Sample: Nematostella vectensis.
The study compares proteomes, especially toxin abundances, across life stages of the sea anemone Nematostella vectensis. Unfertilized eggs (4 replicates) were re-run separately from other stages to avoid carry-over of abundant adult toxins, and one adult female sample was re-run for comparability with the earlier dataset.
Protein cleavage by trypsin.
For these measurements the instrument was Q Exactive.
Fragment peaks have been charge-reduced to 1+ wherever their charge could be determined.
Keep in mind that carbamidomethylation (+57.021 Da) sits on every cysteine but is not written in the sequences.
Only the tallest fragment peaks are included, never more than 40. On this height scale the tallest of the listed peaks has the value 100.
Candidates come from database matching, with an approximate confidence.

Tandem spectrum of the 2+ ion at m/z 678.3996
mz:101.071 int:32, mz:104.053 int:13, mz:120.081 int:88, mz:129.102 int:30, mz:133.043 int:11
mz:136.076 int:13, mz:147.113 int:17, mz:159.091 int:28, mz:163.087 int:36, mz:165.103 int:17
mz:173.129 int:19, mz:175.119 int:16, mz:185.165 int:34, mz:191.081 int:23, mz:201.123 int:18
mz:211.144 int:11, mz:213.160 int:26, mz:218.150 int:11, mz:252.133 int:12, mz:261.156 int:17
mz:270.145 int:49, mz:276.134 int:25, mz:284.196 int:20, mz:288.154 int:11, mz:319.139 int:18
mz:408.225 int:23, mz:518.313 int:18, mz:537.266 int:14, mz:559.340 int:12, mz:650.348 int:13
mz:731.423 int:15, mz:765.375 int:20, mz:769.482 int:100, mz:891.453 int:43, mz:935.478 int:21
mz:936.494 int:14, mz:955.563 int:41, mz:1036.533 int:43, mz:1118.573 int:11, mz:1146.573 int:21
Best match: ISSLWPILLDAK, probability 0.99
PTMs: none | Theoretical neutral mass: 1354.7860 Da | Precursor mass error: -1.0 ppm | Explained intensity: 33% | Cleavages seen: 7 of 11 | Observed mass: 1354.785 Da | Order not fixed by the main ion series: I1-S2, P6-I7, L8-D10
Peak identities:
129.102,y1-H2O
147.113,y1
159.091,W immonium
173.129,a2
201.123,b2
218.150,y2
270.145,b3-H2O
288.154,b3
559.340,y5
769.482,y7
955.563,y8